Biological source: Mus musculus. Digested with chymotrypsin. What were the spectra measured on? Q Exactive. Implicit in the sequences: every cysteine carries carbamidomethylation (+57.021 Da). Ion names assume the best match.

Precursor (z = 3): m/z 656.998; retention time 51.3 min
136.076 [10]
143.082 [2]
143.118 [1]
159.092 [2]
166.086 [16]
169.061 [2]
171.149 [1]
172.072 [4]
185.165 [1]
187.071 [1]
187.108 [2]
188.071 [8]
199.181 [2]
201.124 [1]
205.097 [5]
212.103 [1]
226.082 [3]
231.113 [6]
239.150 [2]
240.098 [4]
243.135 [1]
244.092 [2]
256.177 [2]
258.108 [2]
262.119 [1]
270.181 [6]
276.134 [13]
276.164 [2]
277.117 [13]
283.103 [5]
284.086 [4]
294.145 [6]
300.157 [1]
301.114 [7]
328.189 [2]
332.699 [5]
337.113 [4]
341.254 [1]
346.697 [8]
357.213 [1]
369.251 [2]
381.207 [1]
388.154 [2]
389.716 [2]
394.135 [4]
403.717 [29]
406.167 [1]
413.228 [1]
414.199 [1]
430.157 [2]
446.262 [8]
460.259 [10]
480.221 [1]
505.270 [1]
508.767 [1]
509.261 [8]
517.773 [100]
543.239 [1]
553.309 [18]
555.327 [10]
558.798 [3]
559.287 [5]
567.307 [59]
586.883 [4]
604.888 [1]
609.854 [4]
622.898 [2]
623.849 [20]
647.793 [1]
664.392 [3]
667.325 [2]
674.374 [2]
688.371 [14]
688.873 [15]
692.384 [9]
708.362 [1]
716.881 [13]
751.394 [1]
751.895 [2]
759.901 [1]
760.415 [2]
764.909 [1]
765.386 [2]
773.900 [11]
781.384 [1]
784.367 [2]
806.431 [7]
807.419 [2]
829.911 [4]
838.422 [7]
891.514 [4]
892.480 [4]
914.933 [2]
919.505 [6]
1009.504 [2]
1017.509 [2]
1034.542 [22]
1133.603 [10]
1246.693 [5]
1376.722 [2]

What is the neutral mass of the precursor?
1967.972 Da, obtained as 3 × (m/z − 1.00728).

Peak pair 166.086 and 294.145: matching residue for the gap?
The spacing comes out at 128.059. That corresponds to glutamine (Q), residue mass 128.059.

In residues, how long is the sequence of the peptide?
Length: 17 residues.

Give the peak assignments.
m/z 166.086: y1 +F
m/z 294.145: y2 +Q
m/z 256.177: b2 +VR
m/z 555.327: b5 +LGE
m/z 692.384: b6 +H
m/z 346.697: b6²⁺
m/z 806.431: b7 +N
m/z 403.717: b7²⁺
m/z 919.505: b8 +I
m/z 460.259: b8²⁺
m/z 1034.542: b9 +D
m/z 517.773: b9²⁺
m/z 1133.603: b10 +V
m/z 567.307: b10²⁺
m/z 1246.693: b11 +L
m/z 623.849: b11²⁺
m/z 688.371: b12²⁺ +E
m/z 716.881: b13²⁺ +G
m/z 773.900: b14²⁺ +N
m/z 838.422: b15²⁺ +E
m/z 276.134: y2-H2O
m/z 277.117: y2-NH3
m/z 239.150: b2-NH3
m/z 674.374: b6-H2O
m/z 1017.509: b9-NH3
m/z 508.767: b9-H2O²⁺
m/z 509.261: b9-NH3²⁺
m/z 558.798: b10-NH3²⁺
m/z 708.362: b13-NH3²⁺
m/z 765.386: b14-NH3²⁺
m/z 829.911: b15-NH3²⁺
m/z 664.392: a6
m/z 891.514: a8
m/z 169.061: internal-GE-H2O
m/z 172.072: internal-GN
m/z 187.071: internal-GE
m/z 226.082: internal-NE-H2O
m/z 240.098: internal-EQ-H2O
m/z 243.135: internal-LE
m/z 244.092: internal-NE
m/z 258.108: internal-EQ
m/z 283.103: internal-EGN-H2O
m/z 300.157: internal-LGE
m/z 301.114: internal-EGN
m/z 328.189: internal-IDV
m/z 414.199: internal-LEGN
m/z 430.157: internal-EGNE
m/z 480.221: internal-HNID
m/z 688.873: b12²⁺ iso1

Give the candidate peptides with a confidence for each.
VRLGEHNIDVLEGNEQF [high, 99%]

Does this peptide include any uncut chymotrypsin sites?
2 found, after L3 and L11.

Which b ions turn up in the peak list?
b2, b5, b6, b7, b8, b9, b10, b11, b12, b13, b14 and b15.

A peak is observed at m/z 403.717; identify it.
m/z 403.717, ion b7²⁺, the first 7 residues (VRLGEHN), charge 2+.